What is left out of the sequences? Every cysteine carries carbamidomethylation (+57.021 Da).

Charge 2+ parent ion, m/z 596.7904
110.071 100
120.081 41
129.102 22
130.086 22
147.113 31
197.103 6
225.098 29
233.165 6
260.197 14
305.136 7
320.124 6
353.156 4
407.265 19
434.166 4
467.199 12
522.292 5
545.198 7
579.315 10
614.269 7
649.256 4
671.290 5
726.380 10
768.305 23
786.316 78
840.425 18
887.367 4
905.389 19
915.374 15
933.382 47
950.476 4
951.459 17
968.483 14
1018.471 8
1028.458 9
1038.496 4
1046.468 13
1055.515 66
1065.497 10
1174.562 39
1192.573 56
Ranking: {"HSQNFGDFLK": "99%"}
Mods: none
Monoisotopic mass: 1191.5673 Da
Matched intensity: 91%
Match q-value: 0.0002
Observed mass: 1191.566 Da
Specificity: one end was not made by the enzyme
Marked peaks:
110.071 100 imm. H
120.081 41 imm. F
129.102 22 y1-H2O
130.086 22 y1-NH3
147.113 31 y1
197.103 6 a2
225.098 29 b2
233.165 6 ?
260.197 14 y2
305.136 7 ?
320.124 6 FGD internal
353.156 4 b3
407.265 19 y3
434.166 4 NFGD internal
467.199 12 b4
522.292 5 y4
545.198 7 ?
579.315 10 y5
614.269 7 b5
649.256 4 ?
671.290 5 b6
726.380 10 y6
768.305 23 b7-H2O
786.316 78 b7
840.425 18 y7
887.367 4 ?
905.389 19 a8
915.374 15 b8-H2O
933.382 47 b8
950.476 4 y8-H2O
951.459 17 y8-NH3
968.483 14 y8
1018.471 8 a9
1028.458 9 b9-H2O
1038.496 4 y9-NH3
1046.468 13 b9
1055.515 66 y9
1065.497 10 ?
1174.562 39 ?
1192.573 56 parent

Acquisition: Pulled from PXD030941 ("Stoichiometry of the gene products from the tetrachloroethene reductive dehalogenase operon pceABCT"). Digestion: trypsin. Tandem mass spectra were obtained on Orbitrap Exploris 480.